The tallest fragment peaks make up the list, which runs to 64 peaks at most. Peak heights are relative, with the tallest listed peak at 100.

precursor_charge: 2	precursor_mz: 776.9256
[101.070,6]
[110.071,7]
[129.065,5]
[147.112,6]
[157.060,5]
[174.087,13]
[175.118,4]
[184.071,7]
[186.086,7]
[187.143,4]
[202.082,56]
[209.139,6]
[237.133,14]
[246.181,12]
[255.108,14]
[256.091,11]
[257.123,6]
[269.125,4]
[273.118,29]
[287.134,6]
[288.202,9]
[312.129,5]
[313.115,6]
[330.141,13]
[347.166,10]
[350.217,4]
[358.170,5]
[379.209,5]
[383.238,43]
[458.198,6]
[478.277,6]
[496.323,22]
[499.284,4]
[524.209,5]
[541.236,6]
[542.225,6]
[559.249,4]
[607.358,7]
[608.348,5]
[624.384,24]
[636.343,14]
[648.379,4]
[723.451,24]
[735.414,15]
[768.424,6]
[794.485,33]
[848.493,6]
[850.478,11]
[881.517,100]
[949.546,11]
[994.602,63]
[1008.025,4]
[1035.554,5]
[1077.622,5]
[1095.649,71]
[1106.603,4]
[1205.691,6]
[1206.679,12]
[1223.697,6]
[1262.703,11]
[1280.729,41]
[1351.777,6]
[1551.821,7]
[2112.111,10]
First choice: NSAGQTLSAVQLHVK
Confidence: 99%
Mods: none
Elemental formula: C66H113N21O22
Monoisotopic mass: 1551.8369 Da
Intensity explained: 81%
Assignments:
881.517  y(8)
1095.649  y(10)
994.602  y(9)
202.082  b(2)
383.238  y(3)
1280.729  y(12)
794.485  y(7)
273.118  b(3)
624.384  y(5)
723.451  y(6)
496.323  y(4)
237.133  internal-HV
255.108  b(3)-H2O
330.141  b(4)
174.087  a(2)
1206.679  y(11)-NH3
246.181  y(2)
256.091  b(3)-NH3
186.086  internal-GQ
607.358  y(5)-NH3
110.071  Imm-H
184.071  b(2)-H2O
147.112  y(1)
478.277  internal-VQLH
313.115  b(4)-NH3
257.123  internal-AGQ
1223.697  y(11)
101.070  Imm-Q
209.139  internal-HV-CO
541.236  b(6)-H2O
1205.691  y(11)-H2O
458.198  b(5)
1351.777  y(13)
287.134  internal-GQT
358.170  internal-AGQT
379.209  internal-QLH
129.065  internal-AG
312.129  b(4)-H2O
269.125  internal-GQT-H2O
350.217  internal-LHV
559.249  b(6)

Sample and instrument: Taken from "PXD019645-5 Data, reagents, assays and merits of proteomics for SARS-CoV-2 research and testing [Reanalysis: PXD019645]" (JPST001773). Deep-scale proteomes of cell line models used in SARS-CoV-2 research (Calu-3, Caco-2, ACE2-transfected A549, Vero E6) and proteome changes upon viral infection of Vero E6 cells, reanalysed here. The peptides result from digestion with trypsin. Instrument used: Orbitrap Fusion Lumos.